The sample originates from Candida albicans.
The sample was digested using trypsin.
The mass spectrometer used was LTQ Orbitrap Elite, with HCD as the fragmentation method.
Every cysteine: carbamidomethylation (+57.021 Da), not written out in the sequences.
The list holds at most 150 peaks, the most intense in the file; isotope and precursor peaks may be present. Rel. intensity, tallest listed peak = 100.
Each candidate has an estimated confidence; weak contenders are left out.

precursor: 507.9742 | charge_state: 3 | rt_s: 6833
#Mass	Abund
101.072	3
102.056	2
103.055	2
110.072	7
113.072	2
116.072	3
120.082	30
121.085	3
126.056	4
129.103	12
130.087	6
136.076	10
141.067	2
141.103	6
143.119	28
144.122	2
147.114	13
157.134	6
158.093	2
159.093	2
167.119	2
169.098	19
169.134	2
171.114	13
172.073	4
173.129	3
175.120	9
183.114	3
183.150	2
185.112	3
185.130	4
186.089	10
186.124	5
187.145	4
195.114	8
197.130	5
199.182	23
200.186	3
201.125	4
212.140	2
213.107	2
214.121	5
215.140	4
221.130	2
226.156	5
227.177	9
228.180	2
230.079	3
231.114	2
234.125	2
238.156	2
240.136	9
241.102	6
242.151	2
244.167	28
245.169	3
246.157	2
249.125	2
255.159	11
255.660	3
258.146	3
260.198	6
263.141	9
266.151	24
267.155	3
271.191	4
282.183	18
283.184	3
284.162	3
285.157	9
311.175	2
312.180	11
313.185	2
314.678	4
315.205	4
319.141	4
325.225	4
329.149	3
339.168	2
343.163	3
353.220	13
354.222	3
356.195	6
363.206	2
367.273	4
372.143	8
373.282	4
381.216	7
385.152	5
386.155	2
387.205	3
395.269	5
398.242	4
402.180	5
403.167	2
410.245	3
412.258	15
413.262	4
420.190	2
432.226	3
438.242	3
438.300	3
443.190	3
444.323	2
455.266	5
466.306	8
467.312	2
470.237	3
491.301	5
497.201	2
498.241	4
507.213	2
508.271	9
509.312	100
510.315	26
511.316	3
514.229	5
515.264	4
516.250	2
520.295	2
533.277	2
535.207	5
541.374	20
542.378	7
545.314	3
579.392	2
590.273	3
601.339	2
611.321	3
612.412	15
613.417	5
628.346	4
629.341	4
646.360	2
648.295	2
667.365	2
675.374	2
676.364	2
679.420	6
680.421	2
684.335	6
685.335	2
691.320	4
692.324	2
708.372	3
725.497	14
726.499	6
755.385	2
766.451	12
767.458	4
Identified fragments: 129.103 [y1-18] | 130.087 [y1-17] | 143.119 [a2] | 144.122 [a2 isotope] | 147.114 [y1] | 171.114 [b2] | 187.145 [y3^2] | 240.136 [int. APA] | 242.151 [b3] | 260.198 [y2] | 271.191 [y5^2] | 282.183 [int. IAP] | 283.184 [int. IAP isotope] | 285.157 [int. VAN] | 329.149 [int. VND] | 339.168 [b4-17] | 343.163 [int. NDI] | 353.220 [int. IAPA] | 354.222 [int. IAPA isotope] | 356.195 [b4] | 373.282 [y3] | 395.269 [int. IIAP] | 438.242 [b5-17] | 443.190 [int. NVND] | 444.323 [y4] | 455.266 [b5] | 541.374 [y5] | 542.378 [y5 isotope] | 612.412 [y6] | 613.417 [y6 isotope] | 684.335 [b7] | 685.335 [b7 isotope] | 725.497 [y7] | 726.499 [y7 isotope]
Ranked matches:
  AVANVNDIIAPALIK, 0.99
Mods: none
Formula: C69H120N18O20
Calculated monoisotopic mass: 1520.8926 Da
Precursor mass error: +5.3 ppm
Bond coverage: 12 of 14
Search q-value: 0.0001
Protein match: Enolase 1 (ENO1, P30575)
Location: 66-80
Species: Candida albicans
Observed mass: 1520.901 Da
Order not fixed by the main ion series: A1-V2, N6-D7